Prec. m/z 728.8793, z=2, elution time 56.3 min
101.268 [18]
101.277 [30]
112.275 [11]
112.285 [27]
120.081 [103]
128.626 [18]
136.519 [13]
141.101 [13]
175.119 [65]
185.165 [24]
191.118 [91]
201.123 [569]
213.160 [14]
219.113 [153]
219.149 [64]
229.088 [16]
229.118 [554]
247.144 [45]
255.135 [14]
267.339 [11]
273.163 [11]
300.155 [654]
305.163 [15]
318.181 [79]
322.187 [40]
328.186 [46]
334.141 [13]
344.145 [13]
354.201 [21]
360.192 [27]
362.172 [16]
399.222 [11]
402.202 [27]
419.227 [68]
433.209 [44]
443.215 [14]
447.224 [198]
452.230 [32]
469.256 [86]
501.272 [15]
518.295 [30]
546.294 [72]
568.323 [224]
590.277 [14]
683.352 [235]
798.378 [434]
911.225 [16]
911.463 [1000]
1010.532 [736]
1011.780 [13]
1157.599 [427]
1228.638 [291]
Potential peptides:
#1 DIAFVIDDVFFR (very high, 99%)
Calculated monoisotopic mass: 1455.7398 Da; Intensity explained: 94%; Backbone bonds with an ion: 10 of 11; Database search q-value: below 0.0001; Source protein: arginine deiminase (Celly_2177, F0RF23); Position in protein: 87-98; Organism: Cellulophaga lytica; Neutral mass: 1455.744 Da; Stretches of unproven order: D1-I2
Peak labels:
- imm F, 120.081
- y1, 175.119
- internal VI-CO, 185.165
- internal AF-CO, 191.118
- a2, 201.123
- internal VI, 213.160
- internal AF, 219.113
- internal FV-CO, 219.149
- b2, 229.118
- internal FV, 247.144
- b3, 300.155
- y2-NH3, 305.163
- internal AFV, 318.181
- y2, 322.187
- internal VID, 328.186
- internal IDD, 344.145
- internal DVF, 362.172
- a4, 419.227
- internal VIDD, 443.215
- b4, 447.224
- y3-NH3, 452.230
- y3, 469.256
- a5, 518.295
- b5, 546.294
- y4, 568.323
- y5, 683.352
- y6, 798.378
- y7, 911.463
- y8, 1010.532
- y9, 1157.599
- y10, 1228.638

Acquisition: Organisms in this study: Cellulophaga lytica and Pseudosulfitobacter pseudonitzschiae. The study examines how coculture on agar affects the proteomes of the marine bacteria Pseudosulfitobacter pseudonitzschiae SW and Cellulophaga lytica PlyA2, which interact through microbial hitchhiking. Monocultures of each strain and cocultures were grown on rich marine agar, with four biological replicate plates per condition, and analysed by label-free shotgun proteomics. Protein cleavage by trypsin. The fragmentation method was HCD, and the measurements were made on Orbitrap Exploris 480.